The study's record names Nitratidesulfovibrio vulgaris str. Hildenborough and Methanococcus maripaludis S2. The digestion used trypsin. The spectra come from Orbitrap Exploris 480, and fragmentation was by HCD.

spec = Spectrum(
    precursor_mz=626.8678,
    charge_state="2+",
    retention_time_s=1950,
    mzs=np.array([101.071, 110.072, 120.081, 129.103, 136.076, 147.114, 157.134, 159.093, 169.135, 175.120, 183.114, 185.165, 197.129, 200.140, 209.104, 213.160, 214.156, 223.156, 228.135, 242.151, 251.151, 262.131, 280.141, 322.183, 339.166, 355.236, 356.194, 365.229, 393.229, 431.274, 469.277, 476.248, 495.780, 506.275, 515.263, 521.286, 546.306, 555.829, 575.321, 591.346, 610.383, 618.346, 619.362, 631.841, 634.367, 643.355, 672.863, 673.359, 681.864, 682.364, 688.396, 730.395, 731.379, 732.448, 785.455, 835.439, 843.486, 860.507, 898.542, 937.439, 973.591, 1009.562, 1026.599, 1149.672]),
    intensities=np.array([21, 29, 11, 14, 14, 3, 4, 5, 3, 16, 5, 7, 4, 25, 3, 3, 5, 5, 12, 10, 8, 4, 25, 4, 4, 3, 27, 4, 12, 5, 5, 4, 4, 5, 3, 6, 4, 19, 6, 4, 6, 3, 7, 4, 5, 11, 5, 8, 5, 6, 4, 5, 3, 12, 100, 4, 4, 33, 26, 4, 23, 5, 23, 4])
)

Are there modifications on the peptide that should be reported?
No.

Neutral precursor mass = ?
A neutral mass of 1251.721 Da follows from (m/z − 1.00728) × 2.

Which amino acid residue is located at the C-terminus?
Arginine (R)

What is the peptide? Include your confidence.
- AAHLQLLSMLR	0.99

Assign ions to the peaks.
175.120,y1
506.275,y4
619.362,y5
732.448,y6
860.507,y7
973.591,y8
555.829,y9^2+
591.346,y10^2+
280.141,b3
393.229,b4
521.286,b5
634.367,b6
843.486,y7-NH3
262.131,b3-H2O
365.229,b7-H2O^2+
355.236,internal LQL
101.071,immonium Q
110.072,immonium H

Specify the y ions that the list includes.
y1, y4, y5, y6, y7, y8, y9 and y10.

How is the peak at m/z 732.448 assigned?
Identity of m/z 732.448: y6 - the last 6 residues (LLSMLR), charge 1+.

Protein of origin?
Nucleoside 2-deoxyribosyltransferase (DVU_2131, Q72A66, Nitratidesulfovibrio vulgaris), residues 35 to 45.

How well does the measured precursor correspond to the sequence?
Compared with the calculated m/z (626.8634), the error amounts to +7.1 ppm.